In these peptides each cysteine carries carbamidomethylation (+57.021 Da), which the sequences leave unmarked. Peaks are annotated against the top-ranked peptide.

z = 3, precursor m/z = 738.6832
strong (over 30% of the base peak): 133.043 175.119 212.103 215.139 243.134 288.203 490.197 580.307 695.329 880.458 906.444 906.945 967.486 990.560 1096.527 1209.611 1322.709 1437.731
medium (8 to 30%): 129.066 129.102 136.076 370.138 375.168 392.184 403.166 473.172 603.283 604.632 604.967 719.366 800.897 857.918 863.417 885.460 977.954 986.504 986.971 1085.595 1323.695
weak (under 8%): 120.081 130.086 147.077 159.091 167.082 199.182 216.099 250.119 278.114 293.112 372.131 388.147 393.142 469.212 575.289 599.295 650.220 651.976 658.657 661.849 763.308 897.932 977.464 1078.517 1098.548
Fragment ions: 215.139 = a2, 1096.527 = y9, 133.043 = imm C(cam), 906.945 = y15 2+ isotope, 243.134 = b2, 906.444 = y15 2+, 967.486 = y8, 1209.611 = y10, 288.203 = y2, 212.103 = int. PN, 580.307 = y4, 490.197 = int. PNYD, 880.458 = y7, 1437.731 = y12, 175.119 = y1, 857.918 = y14 2+, 977.954 = y16-NH3 2+, 136.076 = imm Y, 403.166 = b3, 800.897 = y13 2+, 604.967 = y15 3+ isotope, 375.168 = a3, 719.366 = y12 2+, 392.184 = int. YDL, 604.632 = y15 3+, 293.112 = int. YE, 393.142 = int. NYD, 661.849 = y11 2+, 372.131 = int. CPN, 1078.517 = y9-H2O, 250.119 = int. NY-CO, 278.114 = int. NY, 897.932 = y15-NH3 2+
What it could be:
#1 IECPNYDLIESGKDYEIR	confident
Modifications: only the fixed ones
Elemental formula: C96H148N24O34S
Matched intensity: 75%
Backbone bonds with an ion: 13 of 17
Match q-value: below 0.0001
Measured neutral mass: 2213.028 Da
Residues whose order the peaks leave open: I1-E2, G12-D14, Y15-E16

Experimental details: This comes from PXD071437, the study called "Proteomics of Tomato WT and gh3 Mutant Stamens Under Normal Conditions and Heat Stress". This one is from Solanum lycopersicum. Proteomes of tomato Micro-Tom wild type and gh3 mutant stamens are compared. Stamens from 10 mm buds were sampled under normal conditions and after 5 days of heat stress. The design tests genotype and heat effects. The sample: strain: Micro-Tom; material: stamens from 10 mm floral buds. Proteins were cut into peptides with trypsin. Spectra from Q Exactive.